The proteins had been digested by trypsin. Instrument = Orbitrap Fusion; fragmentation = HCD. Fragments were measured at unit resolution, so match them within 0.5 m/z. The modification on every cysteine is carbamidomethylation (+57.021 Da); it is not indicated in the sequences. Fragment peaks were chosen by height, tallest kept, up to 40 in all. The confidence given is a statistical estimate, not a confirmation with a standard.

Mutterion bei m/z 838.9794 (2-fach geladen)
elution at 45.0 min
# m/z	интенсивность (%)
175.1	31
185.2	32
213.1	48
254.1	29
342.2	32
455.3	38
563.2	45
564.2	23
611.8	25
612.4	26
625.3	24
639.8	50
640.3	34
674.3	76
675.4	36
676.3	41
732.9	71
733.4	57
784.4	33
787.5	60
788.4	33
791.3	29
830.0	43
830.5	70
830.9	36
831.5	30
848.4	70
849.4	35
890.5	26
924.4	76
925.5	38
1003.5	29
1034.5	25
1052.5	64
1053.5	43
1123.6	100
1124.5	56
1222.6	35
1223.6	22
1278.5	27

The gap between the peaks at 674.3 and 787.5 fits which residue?
The observed gap, 113.2, agrees with the residue mass of leucine or isoleucine (L/I), 113.1.

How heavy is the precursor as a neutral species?
Applying (m/z − 1.00728) × 2 yields 1675.944 Da.

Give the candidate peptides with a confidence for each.
LVLEVAQHLGQNTVR (confident)

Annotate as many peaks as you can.
y1 (175.1), a2 (185.2), b2 (213.1), b4 (455.3), y11++ (611.8), b6 (625.3), y6 (674.3), y6 isotope (675.4), y12++ (676.3), y13++ (732.9), y7 (787.5), y7 isotope (788.4), p-H2O++ (830.0), b8 (890.5), y8 (924.4), y8 isotope (925.5), b9 (1003.5), y9-H2O (1034.5), y9 (1052.5), y9 isotope (1053.5), y10 (1123.6), y10 isotope (1124.5), y11 (1222.6), y11 isotope (1223.6)

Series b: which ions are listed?
b2, b4, b6, b8 and b9.

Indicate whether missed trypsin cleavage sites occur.
None were missed.

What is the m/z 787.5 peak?
m/z 787.5 is y7: the last 7 residues (LGQNTVR), charge 1+.

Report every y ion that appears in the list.
y1, y6, y7, y8, y9, y10, y11, y12 and y13.